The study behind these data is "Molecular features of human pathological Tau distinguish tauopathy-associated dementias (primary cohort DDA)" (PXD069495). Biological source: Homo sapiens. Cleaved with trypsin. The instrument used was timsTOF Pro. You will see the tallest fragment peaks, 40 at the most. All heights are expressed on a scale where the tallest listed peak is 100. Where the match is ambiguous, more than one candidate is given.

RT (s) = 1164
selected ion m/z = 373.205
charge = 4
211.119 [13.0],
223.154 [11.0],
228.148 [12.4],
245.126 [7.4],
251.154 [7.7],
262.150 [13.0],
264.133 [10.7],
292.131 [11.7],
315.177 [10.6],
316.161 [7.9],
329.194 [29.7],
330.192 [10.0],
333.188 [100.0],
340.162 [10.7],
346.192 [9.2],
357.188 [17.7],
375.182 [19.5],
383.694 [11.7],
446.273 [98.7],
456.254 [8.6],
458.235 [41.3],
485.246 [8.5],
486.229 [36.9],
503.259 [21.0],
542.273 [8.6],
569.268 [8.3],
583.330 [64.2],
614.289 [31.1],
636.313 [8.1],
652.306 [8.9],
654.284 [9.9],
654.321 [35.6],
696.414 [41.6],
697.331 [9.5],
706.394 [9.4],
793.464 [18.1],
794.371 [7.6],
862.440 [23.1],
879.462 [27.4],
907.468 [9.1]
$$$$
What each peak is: 262.150 y(2) +SR, 333.188 y(3) +A, 446.273 y(4) +I, 583.330 y(5) +H, 696.414 y(6) +L, 793.464 y(7) +P, 228.148 b(2) +AR, 357.188 b(3) +E, 486.229 b(4) +E, 614.289 b(5) +Q, 697.331 b(6) +T(-h2o), 794.371 b(7) +P, 907.468 b(8) +L, 245.126 y(2)-NH3, 315.177 y(3)-H2O, 316.161 y(3)-NH3, 211.119 b(2)-NH3, 340.162 b(3)-NH3, 329.194 a(3), 458.235 a(4), 879.462 a(8)
Sequences that fit:
- AREEQT(-h2o)PLHIASR [good, 90%]
Matched intensity: 72%
Species: Homo sapiens
Measured neutral mass: 1488.791 Da